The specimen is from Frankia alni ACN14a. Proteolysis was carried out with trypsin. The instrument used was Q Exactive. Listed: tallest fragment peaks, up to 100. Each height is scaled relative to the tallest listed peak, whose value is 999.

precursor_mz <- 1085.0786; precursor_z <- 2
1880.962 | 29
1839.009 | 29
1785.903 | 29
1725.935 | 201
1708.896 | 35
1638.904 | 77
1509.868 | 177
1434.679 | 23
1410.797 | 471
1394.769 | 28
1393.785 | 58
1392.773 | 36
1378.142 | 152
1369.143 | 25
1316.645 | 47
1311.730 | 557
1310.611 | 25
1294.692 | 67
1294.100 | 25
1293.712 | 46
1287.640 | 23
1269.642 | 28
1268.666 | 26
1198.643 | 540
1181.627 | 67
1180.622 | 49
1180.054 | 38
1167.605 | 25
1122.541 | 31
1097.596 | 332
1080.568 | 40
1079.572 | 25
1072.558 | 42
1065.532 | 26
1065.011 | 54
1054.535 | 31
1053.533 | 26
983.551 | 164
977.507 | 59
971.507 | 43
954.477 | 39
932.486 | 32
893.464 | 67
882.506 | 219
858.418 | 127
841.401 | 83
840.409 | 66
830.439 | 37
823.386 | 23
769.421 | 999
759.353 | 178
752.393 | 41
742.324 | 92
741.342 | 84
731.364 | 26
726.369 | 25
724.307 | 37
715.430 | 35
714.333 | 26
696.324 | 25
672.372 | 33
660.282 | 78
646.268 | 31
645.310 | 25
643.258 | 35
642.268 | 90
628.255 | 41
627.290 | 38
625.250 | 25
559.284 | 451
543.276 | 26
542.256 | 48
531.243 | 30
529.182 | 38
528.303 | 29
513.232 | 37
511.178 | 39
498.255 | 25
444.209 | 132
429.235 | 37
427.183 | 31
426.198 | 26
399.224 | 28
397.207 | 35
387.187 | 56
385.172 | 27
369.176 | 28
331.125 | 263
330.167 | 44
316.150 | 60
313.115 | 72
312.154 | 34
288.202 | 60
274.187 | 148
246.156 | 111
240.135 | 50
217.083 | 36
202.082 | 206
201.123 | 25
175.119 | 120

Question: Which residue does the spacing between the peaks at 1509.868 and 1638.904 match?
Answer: The gap comes to 129.036. The residue that fits is glutamate (E), residue mass 129.043.

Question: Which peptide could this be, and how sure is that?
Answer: NSEISEVVLTNTLPLPSEAR [secure, 99%]

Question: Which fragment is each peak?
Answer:
  175.119 y1
  246.156 y2
  559.284 y5
  672.372 y6
  769.421 y7
  882.506 y8
  983.551 y9
  1097.596 y10
  1198.643 y11
  1311.730 y12
  1410.797 y13
  1509.868 y14
  1638.904 y15
  1725.935 y16
  1839.009 y17
  202.082 b2
  331.125 b3
  444.209 b4
  531.243 b5
  660.282 b6
  759.353 b7
  858.418 b8
  971.507 b9
  1072.558 b10
  1287.640 b12
  542.256 y5-NH3
  752.393 y7-NH3
  1080.568 y10-NH3
  1180.622 y11-H2O
  1181.627 y11-NH3
  1293.712 y12-H2O
  1294.692 y12-NH3
  1392.773 y13-H2O
  1708.896 y16-NH3
  313.115 b3-H2O
  426.198 b4-H2O
  427.183 b4-NH3
  513.232 b5-H2O
  642.268 b6-H2O
  643.258 b6-NH3
  741.342 b7-H2O
  742.324 b7-NH3
  840.409 b8-H2O
  841.401 b8-NH3
  954.477 b9-NH3
  1054.535 b10-H2O
  1269.642 b12-H2O
  201.123 int(IS)
  217.083 int(SE)
  312.154 int(SEI-H2O)
  316.150 int(SEV)
  330.167 int(SEI)
  385.172 int(PSEA)
  429.235 int(ISEV)
  1393.785 y13-H2O isotope

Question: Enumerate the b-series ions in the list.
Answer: b2, b3, b4, b5, b6, b7, b8, b9, b10 and b12.